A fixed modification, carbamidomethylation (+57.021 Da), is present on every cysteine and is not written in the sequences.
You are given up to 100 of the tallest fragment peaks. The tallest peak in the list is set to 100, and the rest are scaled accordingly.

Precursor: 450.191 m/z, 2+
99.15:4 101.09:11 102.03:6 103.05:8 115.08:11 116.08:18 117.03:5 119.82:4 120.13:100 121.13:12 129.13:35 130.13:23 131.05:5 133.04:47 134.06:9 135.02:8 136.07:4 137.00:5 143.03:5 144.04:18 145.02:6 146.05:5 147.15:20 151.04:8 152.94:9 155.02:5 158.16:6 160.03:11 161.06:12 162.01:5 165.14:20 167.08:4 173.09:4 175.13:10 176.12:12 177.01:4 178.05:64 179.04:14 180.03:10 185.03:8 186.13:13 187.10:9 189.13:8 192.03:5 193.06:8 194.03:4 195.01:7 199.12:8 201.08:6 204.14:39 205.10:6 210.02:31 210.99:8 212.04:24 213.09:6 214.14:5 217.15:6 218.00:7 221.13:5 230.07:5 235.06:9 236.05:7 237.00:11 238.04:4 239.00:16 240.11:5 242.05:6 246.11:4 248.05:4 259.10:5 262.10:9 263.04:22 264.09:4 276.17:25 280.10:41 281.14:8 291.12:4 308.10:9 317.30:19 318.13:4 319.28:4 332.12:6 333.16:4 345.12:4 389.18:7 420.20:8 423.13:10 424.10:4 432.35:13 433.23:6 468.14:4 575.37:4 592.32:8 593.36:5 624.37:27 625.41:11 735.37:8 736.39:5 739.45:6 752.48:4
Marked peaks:
ion	m/z
y1 +K	147.15
y2 +G	204.14
y3 +L	317.30
y4 +D	432.35
y5 +C	592.32
y6 +F	739.45
b2 +CF	308.10
b3 +C	468.14
y1-H2O	129.13
y2-H2O	186.13
b6-H2O	735.37
a1	133.04
a2	280.10
imm F	120.13
Putative peptide: CFCDLGK
Reliability: very strong, 99%
Next best: none
PTMs: only the fixed ones | Elemental formula: C37H58N10O12S2 | Matched intensity: 32% | Measured neutral mass: 898.367 Da | Stretches of unproven order: none

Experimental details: Cleaved with trypsin. Method used for fragmentation: HCD. Low-resolution MS/MS; allow 0.5 m/z on fragment masses.